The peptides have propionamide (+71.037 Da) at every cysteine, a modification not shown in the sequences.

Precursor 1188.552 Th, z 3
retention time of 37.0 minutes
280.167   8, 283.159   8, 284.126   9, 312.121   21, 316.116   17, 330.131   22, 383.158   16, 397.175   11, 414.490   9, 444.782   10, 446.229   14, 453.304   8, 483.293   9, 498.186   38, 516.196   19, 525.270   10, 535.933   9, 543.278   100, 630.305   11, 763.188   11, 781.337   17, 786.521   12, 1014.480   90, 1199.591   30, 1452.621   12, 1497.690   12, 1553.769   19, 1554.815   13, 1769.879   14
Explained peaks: 446.229 y4, 543.278 y5, 630.305 y6, 1014.480 y10, 1199.591 y12, 1553.769 y16, 330.131 b3, 516.196 b5, 525.270 y5-H2O, 312.121 b3-H2O, 383.158 b4-H2O, 498.186 b5-H2O, 284.126 internal PGE, 316.116 internal EAD, 397.175 internal SPPD, 483.293 internal PSLGK
ID: EAEADLSFDSYHSTQTDLGPSLGKPGETSPPDSK, 60%

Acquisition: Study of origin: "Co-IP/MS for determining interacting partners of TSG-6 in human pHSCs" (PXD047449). Organism(s): Homo sapiens. Recorded for this sample: material: primary hepatic stellate cells; treatment: vehicle (PBS); time: 1 h; extract: anti-His tag co-immunoprecipitation. Digestion of the proteins employed trypsin. The measurements used Orbitrap Fusion as the mass spectrometer and HCD for fragmentation.